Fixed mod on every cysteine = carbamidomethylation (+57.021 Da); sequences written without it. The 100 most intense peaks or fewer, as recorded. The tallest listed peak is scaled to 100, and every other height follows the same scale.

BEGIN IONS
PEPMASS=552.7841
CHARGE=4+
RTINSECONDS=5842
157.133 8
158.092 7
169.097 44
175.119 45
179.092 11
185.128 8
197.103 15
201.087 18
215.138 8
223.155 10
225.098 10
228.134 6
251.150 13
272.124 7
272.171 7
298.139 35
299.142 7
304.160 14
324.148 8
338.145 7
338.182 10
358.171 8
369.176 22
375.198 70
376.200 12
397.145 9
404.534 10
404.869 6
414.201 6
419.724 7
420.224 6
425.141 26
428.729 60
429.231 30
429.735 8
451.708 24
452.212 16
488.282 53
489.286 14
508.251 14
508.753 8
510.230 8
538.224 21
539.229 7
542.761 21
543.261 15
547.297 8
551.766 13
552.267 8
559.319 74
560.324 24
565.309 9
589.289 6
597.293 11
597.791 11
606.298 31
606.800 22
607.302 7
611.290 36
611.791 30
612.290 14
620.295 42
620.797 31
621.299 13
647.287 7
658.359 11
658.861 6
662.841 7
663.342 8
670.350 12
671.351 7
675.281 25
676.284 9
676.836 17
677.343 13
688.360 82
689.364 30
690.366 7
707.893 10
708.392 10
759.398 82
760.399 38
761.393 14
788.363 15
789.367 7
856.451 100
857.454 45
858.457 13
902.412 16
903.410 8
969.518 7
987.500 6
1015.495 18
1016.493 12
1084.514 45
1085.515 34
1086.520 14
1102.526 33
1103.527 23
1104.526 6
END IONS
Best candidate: DGDHIHLNLSHLPAEALAER
Estimated confidence: confident, 99%
Mods: none | Taxon: Ruegeria pomeroyi
Labelled peaks: 157.133 (int. AL-CO); 158.092 (y1-NH3+); 169.097 (int. PA); 175.119 (y1+); 185.128 (int. AL); 197.103 (int. SH-CO); 201.087 (int. AE); 223.155 (int. HI-CO); 225.098 (int. SH); 228.134 (int. LN); 251.150 (int. HI); 272.124 (int. AEA); 298.139 (int. PAE); 299.142 (int. PAE M+1); 304.160 (y2+); 338.145 (b6++); 338.182 (int. LSH); 358.171 (y3-NH3+); 369.176 (int. PAEA); 375.198 (y3+); 376.200 (y3+ M+1); 397.145 (a4+); 419.724 (y8-H2O++); 420.224 (y8-H2O++ M+1); 425.141 (b4+); 428.729 (y8++); 429.231 (y8++ M+1); 429.735 (y8++ M+2); 451.708 (b8++); 452.212 (b8++ M+1); 488.282 (y4+); 489.286 (y4+ M+1); 508.251 (b9++); 508.753 (b9++ M+1); 510.230 (a5+); 538.224 (b5+); 539.229 (b5+ M+1); 542.761 (b10-H2O++); 543.261 (b10-H2O++ M+1); 559.319 (y5+); 560.324 (y5+ M+1); 611.290 (b11-H2O++); 611.791 (b11-H2O++ M+1); 612.290 (b11-H2O++ M+2); 620.295 (b11++); 620.797 (b11++ M+1); 621.299 (b11++ M+2); 647.287 (a6+); 670.350 (y6-H2O+); 671.351 (y6-H2O+ M+1); 675.281 (b6+); 676.284 (b6+ M+1); 676.836 (b12++); 677.343 (b12++ M+1); 688.360 (y6+); 689.364 (y6+ M+1); 690.366 (y6+ M+2); 759.398 (y7+); 760.399 (y7+ M+1); 788.363 (b7+); 789.367 (b7+ M+1); 856.451 (y8+); 857.454 (y8+ M+1); 858.457 (y8+ M+2); 902.412 (b8+); 903.410 (b8+ M+1); 987.500 (a9+); 1015.495 (b9+); 1016.493 (b9+ M+1); 1084.514 (b10-H2O+); 1085.515 (b10-H2O+ M+1); 1086.520 (b10-H2O+ M+2); 1102.526 (b10+); 1103.527 (b10+ M+1); 1104.526 (b10+ M+2)

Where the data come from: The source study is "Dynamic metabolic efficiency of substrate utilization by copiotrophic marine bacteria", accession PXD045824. Species listed for the study: Alteromonas macleodii and Ruegeria pomeroyi DSS-3. Recorded for this sample: strain: DSS-3; material: cells; medium: acetate. Cleavage enzyme: trypsin. MS/MS acquired on Orbitrap Fusion.